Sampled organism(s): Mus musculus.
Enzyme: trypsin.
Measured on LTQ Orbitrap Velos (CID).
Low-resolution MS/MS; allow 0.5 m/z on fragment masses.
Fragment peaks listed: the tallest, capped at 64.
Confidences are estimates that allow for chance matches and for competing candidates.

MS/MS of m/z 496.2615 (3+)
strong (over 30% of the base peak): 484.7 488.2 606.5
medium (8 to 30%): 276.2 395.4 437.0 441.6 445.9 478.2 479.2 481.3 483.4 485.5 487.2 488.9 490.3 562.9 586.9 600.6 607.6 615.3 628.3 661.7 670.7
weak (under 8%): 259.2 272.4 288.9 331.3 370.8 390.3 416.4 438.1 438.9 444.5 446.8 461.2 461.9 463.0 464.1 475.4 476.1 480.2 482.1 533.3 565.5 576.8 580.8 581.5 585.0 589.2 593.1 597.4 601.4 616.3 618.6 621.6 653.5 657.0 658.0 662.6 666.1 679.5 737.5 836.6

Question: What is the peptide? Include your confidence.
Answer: FQSHDAADKAAVVK
Assignment confidence: firm, 99%

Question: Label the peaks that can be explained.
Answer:
416.4 y4
487.2 y5
606.5 y12^2+
276.2 b2
437.0 y9^2+ or b8^2+
562.9 y11^2+ or b11-H2O^2+
615.3 y6 or b5
670.7 y13^2+ or b13^2+
490.3 precursor-H2O^3+

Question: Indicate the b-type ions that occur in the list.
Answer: b2.

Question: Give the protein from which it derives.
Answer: Heterogeneous nuclear ribonucleoprotein A0 (Hnrnpa0, Q9CX86), residues 146 to 159.

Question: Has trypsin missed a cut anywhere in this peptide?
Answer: The enzyme failed to cut after K9, giving a count of 1.